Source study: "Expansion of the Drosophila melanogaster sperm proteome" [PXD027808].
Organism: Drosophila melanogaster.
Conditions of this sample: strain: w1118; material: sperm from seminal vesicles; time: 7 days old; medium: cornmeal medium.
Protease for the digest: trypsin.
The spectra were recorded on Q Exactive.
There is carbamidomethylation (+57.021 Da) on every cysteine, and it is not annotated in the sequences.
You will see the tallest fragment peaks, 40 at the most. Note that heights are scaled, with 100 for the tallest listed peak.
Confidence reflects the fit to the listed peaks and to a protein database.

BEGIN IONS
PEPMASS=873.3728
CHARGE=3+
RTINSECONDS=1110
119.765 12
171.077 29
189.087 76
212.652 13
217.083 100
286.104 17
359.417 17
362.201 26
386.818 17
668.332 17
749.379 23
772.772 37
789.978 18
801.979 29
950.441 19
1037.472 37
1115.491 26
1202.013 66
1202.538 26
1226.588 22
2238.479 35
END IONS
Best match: SESSSQSSSHSSSQSTSNSSSNVQSK - 0.60
Precursor neutral mass: 2617.097 Da
Assignments: 362.201 y3 | 749.379 y7 | 950.441 y9 | 1037.472 y10 | 217.083 b2 | 286.104 b3-H2O | 189.087 a2